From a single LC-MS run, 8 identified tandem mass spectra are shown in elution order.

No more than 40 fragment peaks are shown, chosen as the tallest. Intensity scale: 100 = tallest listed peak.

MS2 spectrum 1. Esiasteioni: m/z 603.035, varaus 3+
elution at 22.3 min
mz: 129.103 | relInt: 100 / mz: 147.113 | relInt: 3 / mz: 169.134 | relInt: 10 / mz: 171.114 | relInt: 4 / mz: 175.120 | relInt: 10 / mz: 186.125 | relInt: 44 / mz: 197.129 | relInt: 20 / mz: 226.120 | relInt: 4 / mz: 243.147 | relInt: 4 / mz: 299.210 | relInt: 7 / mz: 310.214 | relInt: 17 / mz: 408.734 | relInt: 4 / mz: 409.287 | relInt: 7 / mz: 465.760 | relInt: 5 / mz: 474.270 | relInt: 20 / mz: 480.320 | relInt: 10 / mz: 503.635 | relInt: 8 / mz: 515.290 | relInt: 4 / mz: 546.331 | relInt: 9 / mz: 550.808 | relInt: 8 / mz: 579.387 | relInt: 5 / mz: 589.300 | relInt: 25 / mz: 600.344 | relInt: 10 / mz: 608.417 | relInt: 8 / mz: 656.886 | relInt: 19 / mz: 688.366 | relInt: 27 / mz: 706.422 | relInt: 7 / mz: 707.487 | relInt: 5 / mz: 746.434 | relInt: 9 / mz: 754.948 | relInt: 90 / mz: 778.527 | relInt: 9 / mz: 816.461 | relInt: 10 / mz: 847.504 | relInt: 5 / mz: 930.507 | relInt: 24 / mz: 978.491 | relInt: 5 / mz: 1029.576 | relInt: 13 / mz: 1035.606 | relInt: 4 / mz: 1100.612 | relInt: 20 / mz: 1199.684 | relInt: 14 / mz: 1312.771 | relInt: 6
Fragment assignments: y1 +R = 175.120; y4 +GLE = 474.270; y5 +D = 589.300; y6 +V = 688.366; y7 +K = 816.461; y7^2 = 408.734; y8 +N = 930.507; y8^2 = 465.760; y9 +V = 1029.576; y9^2 = 515.290; y10 +A = 1100.612; y10^2 = 550.808; y11 +V = 1199.684; y11^2 = 600.344; y12 +I = 1312.771; y12^2 = 656.886; y13^2 +V = 706.422; y14^2 +P = 754.948; y14^3 = 503.635; y15^3 +K = 546.331; y16^2 +G = 847.504; b2 +LG = 171.114; b3 +K = 299.210; b6 +PVI = 608.417; b7 +V = 707.487; b8 +A = 778.527; y14-17^2 = 746.434; int(PV-28) = 169.134; int(GK) = 186.125; int(PV) = 197.129; int(NK) = 243.147; int(PVI) = 310.214; int(PVIV) = 409.287; int(PVIVA) = 480.320; int(PVIVAV) = 579.387
Best match: LGKPVIVAVNKVDGLER
Assignment confidence: secure
Next best: -
Monoisotopic mass: 1806.0727 Da
Bond coverage: 14 of 16

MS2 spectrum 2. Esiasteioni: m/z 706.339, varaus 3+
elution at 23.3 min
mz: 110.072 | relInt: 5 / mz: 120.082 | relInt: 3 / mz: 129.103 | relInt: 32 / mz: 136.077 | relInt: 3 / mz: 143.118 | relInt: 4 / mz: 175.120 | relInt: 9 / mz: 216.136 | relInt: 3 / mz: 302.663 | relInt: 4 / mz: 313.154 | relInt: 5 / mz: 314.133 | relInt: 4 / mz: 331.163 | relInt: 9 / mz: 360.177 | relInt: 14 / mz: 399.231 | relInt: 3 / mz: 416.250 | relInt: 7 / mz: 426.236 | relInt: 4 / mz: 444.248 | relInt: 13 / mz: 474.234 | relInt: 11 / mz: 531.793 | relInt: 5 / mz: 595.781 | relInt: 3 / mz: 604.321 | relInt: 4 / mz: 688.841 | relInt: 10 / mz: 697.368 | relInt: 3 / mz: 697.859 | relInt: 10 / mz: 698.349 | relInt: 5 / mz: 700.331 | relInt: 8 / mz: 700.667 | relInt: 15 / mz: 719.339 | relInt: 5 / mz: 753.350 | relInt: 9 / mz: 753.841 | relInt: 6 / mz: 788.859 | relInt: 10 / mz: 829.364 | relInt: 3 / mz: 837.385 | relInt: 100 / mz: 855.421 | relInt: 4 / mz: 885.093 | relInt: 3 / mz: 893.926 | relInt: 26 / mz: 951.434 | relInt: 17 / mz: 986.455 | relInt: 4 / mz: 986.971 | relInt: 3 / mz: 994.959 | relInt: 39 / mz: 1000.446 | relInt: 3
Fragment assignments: y1 +R = 175.120; y5 = 604.321; y5^2 = 302.663; y6^2 +D = 360.177; y8^2 +LD = 474.234; y10^2 +QD = 595.781; y13^2 +AWE = 788.859; y14^2 +P = 837.385; y15^2 +L = 893.926; y16^2 +D = 951.434; y17^2 +S = 994.959; b2 +KS = 216.136; b3 +D = 331.163; b4 +L = 444.248; b3-18 = 313.154; b3-17 = 314.133; b4-18 = 426.236; a4 = 416.250; precursor-18^3 = 700.331; precursor-17^3 = 700.667
Best match: KSDLPAWEQDLDDRSGER
Assignment confidence: secure
Next best: -
Monoisotopic mass: 2115.9821 Da
Bond coverage: 10 of 17

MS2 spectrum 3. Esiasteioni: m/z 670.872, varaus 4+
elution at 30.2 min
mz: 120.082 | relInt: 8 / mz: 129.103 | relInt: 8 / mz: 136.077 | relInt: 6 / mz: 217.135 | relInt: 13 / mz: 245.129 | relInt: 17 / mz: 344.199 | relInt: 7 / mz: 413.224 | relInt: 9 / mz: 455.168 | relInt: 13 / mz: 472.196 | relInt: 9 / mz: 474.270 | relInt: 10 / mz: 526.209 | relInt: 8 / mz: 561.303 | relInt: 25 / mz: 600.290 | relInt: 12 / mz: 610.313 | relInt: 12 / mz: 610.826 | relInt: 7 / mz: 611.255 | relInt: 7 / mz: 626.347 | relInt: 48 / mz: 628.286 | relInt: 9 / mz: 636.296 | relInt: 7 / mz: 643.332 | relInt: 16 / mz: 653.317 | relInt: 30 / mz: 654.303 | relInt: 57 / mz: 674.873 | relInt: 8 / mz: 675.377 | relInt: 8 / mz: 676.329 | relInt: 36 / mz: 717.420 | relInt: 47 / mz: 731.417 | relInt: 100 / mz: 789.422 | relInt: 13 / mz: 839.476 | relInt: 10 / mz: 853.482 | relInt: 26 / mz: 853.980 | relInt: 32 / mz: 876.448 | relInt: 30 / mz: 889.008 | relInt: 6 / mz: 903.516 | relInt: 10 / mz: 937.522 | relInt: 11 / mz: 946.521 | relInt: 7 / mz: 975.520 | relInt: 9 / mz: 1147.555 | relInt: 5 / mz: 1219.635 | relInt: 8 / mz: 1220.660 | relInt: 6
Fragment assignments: y4 = 474.270; y5 +S = 561.303; y6 +D = 676.329; y7 +I = 789.422; y8 +S = 876.448; y9 +V = 975.520; y11 +PF = 1219.635; b12^2 = 626.347; b13^2 +P = 674.873; b14^2 +I = 731.417; b16^2 +PF = 853.482; b18^2 +VS = 946.521; b18-18^2 = 937.522; int(PF-28) = 217.135; int(PF) = 245.129; int(PFV) = 344.199; immonium F = 120.082; b13^2 13C = 675.377; b16^2 13C = 853.980
Best match: RAGLAALSREPEPIPFVSIDSPTTR
Assignment confidence: probable
Next best: -
Monoisotopic mass: 2679.4344 Da
Bond coverage: 9 of 24

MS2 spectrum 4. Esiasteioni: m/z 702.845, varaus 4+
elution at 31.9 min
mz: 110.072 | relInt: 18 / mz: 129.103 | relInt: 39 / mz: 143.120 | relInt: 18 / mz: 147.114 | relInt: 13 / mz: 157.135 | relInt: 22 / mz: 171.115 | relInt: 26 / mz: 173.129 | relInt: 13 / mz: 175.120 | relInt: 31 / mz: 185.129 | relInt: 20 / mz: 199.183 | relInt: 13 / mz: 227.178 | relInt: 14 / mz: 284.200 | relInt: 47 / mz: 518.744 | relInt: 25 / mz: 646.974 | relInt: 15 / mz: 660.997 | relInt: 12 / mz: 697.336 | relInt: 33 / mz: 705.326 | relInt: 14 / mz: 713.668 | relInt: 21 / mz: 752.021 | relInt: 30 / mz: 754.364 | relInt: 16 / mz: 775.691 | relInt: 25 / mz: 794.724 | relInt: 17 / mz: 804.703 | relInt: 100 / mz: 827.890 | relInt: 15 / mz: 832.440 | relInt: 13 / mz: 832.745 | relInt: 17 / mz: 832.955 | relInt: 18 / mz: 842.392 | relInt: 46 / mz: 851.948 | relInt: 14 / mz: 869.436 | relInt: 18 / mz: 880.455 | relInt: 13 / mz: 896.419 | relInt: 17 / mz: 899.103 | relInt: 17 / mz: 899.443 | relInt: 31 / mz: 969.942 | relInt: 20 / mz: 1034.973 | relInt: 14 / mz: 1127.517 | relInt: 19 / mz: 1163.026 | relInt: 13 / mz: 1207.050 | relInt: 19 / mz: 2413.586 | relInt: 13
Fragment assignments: y1 +R = 175.120; y9^2 = 518.744; y13^2 = 754.364; y14^2 +F = 827.890; y15^2 +H = 896.419; y16^2 +F = 969.942; y16^3 = 646.974; y18^3 +AE = 713.668; y19^2 +D = 1127.517; y19^3 = 752.021; y20^2 +A = 1163.026; y20^3 = 775.691; y21^3 +S = 804.703; y22^3 +L = 842.392; y24^3 +GL = 899.103; b2 +IG = 171.115; b3 +L = 284.200; b19^3 = 697.336; a2 = 143.120; int(LL-28) = 199.183; int(LL) = 227.178; immonium H = 110.072; y24^3 13C = 899.443
Best match: IGLLSADAEFHFVKEDMADRAAMDR
Assignment confidence: secure
Next best: -
Monoisotopic mass: 2807.3371 Da
Bond coverage: 14 of 24

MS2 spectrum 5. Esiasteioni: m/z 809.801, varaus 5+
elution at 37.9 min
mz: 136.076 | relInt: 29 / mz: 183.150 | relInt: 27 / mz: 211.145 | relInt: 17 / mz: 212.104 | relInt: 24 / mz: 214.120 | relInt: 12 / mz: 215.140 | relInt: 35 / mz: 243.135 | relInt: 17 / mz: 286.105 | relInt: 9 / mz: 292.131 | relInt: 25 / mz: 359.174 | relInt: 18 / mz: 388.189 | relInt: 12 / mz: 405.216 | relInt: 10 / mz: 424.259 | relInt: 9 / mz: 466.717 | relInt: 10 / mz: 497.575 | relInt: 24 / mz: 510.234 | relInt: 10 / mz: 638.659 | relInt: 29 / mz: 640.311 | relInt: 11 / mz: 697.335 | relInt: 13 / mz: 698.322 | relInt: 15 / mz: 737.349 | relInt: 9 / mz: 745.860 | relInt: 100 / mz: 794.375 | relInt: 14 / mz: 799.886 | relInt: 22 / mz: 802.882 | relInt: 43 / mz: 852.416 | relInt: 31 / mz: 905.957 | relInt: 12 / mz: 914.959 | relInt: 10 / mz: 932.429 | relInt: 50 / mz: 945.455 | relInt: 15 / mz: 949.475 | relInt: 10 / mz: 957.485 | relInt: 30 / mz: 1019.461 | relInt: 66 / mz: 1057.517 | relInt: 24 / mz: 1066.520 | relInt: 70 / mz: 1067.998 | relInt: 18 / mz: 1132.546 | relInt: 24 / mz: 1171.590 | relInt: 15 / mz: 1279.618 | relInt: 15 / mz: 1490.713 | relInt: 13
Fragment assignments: y5 = 698.322; y7 +PH = 932.429; y7^2 = 466.717; y8 +S = 1019.461; y8^2 = 510.234; y9 +I = 1132.546; y10 +F = 1279.618; y10^2 = 640.311; y11^2 +N = 697.335; y12 +P = 1490.713; y12^2 = 745.860; y12^3 = 497.575; y13^2 +N = 802.882; y14^2 +V = 852.416; y16^2 +PI = 957.485; y16^3 = 638.659; b2 +EI = 243.135; b15^2 = 914.959; b18^2 +STD = 1066.520; b20^2 +PI = 1171.590; y12-17^2 = 737.349; y13-17^2 = 794.375; b3-18 = 388.189; b15-18^2 = 905.957; b16-18^2 = 949.475; b18-18^2 = 1057.517; a2 = 215.140; int(PI-28) = 183.150; int(PI) = 211.145; int(NP) = 212.104; int(NV) = 214.120; int(YQ) = 292.131; int(PNF) = 359.174; int(IYQ) = 405.216; int(PIVN) = 424.259; immonium Y = 136.076
Best match: EIYQPWHTFKDNVGISTDPIVNPNFISPHNFMMR
Assignment confidence: probable
Next best: -
Monoisotopic mass: 4043.9451 Da
Bond coverage: 12 of 33

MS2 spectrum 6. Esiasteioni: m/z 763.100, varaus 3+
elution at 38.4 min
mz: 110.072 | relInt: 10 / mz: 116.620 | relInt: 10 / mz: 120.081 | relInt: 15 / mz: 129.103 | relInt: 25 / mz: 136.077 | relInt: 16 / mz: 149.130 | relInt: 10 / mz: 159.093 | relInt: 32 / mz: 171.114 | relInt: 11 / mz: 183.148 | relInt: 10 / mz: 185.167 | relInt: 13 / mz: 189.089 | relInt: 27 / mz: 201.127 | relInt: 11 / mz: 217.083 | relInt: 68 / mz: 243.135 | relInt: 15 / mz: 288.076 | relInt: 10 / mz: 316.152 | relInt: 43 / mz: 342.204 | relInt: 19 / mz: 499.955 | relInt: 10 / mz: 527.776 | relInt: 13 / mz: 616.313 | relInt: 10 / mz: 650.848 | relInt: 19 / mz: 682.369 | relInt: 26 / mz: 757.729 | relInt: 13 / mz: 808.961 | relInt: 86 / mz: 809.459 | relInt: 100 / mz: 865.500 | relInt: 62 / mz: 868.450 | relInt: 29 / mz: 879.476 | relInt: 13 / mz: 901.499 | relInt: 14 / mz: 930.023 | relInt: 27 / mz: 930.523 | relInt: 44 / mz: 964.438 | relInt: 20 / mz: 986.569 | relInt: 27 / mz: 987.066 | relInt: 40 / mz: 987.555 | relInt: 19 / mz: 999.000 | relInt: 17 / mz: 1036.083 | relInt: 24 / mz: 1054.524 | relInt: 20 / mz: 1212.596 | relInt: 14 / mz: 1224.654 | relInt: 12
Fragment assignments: y14^2 = 808.961; y15^2 +I = 865.500; y16^2 +E = 930.023; y17^2 +L = 986.569; b2 +SE = 217.083; b3 +V = 316.152; y1-18 = 129.103; y2-17 = 201.127; a2 = 189.089; int(EVL) = 342.204; immonium Y = 136.077; y14^2 13C = 809.459; y16^2 13C = 930.523; y17^2 13C = 987.066
Best match: SEVLEIPIIVVREDTYNVAK
Assignment confidence: probable
Next best: -
Monoisotopic mass: 2286.2471 Da
Bond coverage: 5 of 19

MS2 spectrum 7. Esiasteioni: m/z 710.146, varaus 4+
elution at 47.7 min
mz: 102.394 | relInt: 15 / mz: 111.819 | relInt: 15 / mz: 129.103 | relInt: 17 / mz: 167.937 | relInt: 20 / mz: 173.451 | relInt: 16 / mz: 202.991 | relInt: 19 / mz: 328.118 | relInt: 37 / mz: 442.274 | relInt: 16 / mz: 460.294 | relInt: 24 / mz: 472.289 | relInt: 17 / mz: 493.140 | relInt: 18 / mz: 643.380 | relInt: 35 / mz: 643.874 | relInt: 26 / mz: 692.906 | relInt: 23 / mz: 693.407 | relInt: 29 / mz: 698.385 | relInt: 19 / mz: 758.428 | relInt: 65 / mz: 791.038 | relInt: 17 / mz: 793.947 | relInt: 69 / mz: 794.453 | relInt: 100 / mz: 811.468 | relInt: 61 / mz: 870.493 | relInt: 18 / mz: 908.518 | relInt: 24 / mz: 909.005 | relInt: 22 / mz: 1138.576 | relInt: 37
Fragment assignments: y4 = 472.289; y11^2 = 643.380; y12^2 +V = 692.906; y13^2 +M = 758.428; y14^2 +A = 793.947; b7 = 811.468; b8 +P = 908.518; b10 +DD = 1138.576; y12^2 13C = 693.407; y14^2 13C = 794.453
Best match: LIREEVAPDDIAMVISRWTGIPVTR
Assignment confidence: probable
Next best: -
Monoisotopic mass: 2836.5269 Da
Bond coverage: 8 of 24

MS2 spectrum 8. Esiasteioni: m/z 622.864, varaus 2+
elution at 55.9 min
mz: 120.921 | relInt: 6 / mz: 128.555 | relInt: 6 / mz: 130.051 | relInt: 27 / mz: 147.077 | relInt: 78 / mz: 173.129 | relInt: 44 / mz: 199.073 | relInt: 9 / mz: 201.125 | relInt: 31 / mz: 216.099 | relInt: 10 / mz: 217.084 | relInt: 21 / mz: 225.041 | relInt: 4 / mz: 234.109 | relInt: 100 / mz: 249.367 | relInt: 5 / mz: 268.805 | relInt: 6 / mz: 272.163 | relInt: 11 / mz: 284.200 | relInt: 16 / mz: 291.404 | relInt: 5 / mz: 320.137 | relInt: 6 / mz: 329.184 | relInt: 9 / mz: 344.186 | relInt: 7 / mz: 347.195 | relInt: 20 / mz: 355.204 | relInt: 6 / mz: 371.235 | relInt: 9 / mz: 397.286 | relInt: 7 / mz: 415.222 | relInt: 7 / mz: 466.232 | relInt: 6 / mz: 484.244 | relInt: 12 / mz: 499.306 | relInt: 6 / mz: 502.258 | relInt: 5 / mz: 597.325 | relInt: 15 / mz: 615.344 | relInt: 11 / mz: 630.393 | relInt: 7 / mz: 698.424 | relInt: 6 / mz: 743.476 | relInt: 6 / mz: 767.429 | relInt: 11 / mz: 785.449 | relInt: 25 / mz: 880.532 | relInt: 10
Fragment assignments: y1 +Q = 147.077; y2 +S = 234.109; y3 +L = 347.195; y6 +LGI = 630.393; y7 +L = 743.476; b2 +SL = 201.125; b3 +A = 272.163; b5 +TE = 502.258; b6 +L = 615.344; b8 +LG = 785.449; y1-17 = 130.051; y2-18 = 216.099; y2-17 = 217.084; y3-18 = 329.184; b4-18 = 355.204; b5-18 = 484.244; b6-18 = 597.325; b8-18 = 767.429; b9-18 = 880.532; a2 = 173.129; int(LLG) = 284.200; int(TEL) = 344.186; int(GILS) = 371.235; int(LLGI) = 397.286; int(LATE) = 415.222
Best match: SLATELLGILSQ
Assignment confidence: secure
Next best: -
Monoisotopic mass: 1243.7024 Da
Bond coverage: 8 of 11

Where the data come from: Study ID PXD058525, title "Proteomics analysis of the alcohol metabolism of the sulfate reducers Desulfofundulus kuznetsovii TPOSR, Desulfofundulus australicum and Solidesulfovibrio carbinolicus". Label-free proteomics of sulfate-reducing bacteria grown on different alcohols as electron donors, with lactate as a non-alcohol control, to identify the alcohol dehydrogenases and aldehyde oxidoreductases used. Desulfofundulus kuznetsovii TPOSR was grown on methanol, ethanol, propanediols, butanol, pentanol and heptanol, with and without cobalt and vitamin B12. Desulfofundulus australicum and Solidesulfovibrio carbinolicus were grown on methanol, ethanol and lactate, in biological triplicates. Sample details: material: cells; genotype: wild type; treatment: electron donor: ethanol; dose: 20 mM; medium: sulfate basal medium with cobalt and vitamin B12; time: mid-exponential phase. Digestion was done with trypsin. Instrument: Orbitrap Exploris 480 (fragmentation by HCD).